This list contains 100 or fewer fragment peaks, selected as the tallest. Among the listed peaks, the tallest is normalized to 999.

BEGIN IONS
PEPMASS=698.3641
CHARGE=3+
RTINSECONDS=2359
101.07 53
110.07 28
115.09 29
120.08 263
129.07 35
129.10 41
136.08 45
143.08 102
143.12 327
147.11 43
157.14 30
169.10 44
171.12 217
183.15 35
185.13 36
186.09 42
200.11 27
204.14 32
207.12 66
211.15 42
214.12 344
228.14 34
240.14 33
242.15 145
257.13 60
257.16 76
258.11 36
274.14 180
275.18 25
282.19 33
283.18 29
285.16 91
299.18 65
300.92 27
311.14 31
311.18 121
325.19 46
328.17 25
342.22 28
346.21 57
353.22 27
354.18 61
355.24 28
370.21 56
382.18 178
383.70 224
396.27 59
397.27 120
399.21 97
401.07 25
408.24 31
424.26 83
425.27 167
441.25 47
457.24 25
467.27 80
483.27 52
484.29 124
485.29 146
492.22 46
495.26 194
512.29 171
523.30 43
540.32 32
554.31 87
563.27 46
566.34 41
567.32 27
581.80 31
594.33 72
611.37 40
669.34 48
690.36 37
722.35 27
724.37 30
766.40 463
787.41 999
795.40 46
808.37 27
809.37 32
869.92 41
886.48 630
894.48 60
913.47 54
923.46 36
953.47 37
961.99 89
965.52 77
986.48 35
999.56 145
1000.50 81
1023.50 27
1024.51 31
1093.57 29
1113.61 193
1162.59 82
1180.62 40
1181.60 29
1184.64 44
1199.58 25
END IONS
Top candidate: AVAITDHSVAQSFPDAHAAGK, probability 99%
Molecular formula: C91H141N27O30
Precursor mass error: +17.5 ppm
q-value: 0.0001
From protein: DNA polymerase III PolC-type (polC, A0A1D2JQL0)
Taxon: Brochothrix thermosphacta
Order taken from the database: A1-V2, T5-S8
Assignments: 766.40 -> y8; 143.12 -> a2; 120.08 -> imm F; 383.70 -> y8(2+); 171.12 -> b2; 242.15 -> b3; 961.99 -> y19(2+); 554.31 -> y6; 1162.59 -> b12-H2O; 1000.50 -> y10; 965.52 -> b10; 257.16 -> y3-H2O; 299.18 -> internal VAQ; 894.48 -> b9; 346.21 -> y4; 913.47 -> y9; 101.07 -> imm Q; 483.27 -> y5; 669.34 -> y7; 492.22 -> internal PDAHA; 563.27 -> internal PDAHAA; 795.40 -> b8; 147.11 -> y1; 869.92 -> y17(2+); 129.10 -> y1-H2O; 1180.62 -> b12; 690.36 -> b7-H2O; 953.47 -> y19-NH3(2+); 204.14 -> y2; 581.80 -> b12-H2O(2+); 1181.60 -> y12-H2O; 1093.57 -> b11; 110.07 -> imm H; 355.24 -> b4; 200.11 -> internal AAG; 457.24 -> y9(2+); 275.18 -> y3; 1199.58 -> y12

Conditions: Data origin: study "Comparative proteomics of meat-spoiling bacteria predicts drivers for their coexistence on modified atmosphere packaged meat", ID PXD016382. Sample conditions: material: bacterial cells; medium: meat simulation medium; time: exponential growth phase. Enzymatic digestion was performed using trypsin. These are HCD spectra acquired on Q Exactive HF-X.